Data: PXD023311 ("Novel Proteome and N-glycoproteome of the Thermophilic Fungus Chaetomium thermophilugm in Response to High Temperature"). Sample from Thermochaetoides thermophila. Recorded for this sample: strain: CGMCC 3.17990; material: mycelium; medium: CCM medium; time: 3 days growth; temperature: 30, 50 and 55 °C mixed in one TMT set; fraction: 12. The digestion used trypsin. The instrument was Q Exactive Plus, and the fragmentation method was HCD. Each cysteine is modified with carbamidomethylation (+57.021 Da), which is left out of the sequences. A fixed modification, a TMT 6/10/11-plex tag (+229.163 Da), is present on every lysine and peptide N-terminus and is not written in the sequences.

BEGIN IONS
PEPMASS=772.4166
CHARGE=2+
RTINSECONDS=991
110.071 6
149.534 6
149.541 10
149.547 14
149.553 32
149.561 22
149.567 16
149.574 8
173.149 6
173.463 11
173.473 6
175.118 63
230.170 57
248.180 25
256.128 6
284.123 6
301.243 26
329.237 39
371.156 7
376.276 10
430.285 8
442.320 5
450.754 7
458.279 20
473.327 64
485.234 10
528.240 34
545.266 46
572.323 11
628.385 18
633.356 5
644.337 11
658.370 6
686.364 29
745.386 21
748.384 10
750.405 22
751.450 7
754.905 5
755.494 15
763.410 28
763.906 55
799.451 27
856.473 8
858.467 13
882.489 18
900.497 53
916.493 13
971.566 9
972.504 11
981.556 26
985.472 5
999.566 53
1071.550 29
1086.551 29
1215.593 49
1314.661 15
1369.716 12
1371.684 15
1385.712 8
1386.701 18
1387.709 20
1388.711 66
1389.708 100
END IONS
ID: VENNITVPGTDR
Confidence: very high, 99%
PTMs: only the fixed ones; Molecular formula: C62[13C]4H111N18[15N]O23; Calculated mass: 1542.8205 Da; Mass error: -1.2 ppm; Intensity explained: 54%; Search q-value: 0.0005; From protein: P-type Na(+) transporter (CTHT_0030720, G0S451); Residues: 182-193; Organism: Chaetomium thermophilum; Residues the ladder does not order: P8-D11
Peak labels:
175.118	y1+
545.266	y5+
644.337	y6+
745.386	y7+
858.467	y8+
972.504	y9+
1086.551	y10+
1215.593	y11+
329.237	b1+
458.279	b2+
572.323	b3+
686.364	b4+
799.451	b5+
900.497	b6+
999.566	b7+
1369.716	b11+
528.240	y5-NH3+
882.489	b6-H2O+
981.556	b7-H2O+
301.243	a1+
430.285	a2+
658.370	a4+
971.566	a7+
763.410	precursor-H2O++
763.906	precursor-NH3++
256.128	internal PGT
371.156	internal PGTD
230.170	cleaved tag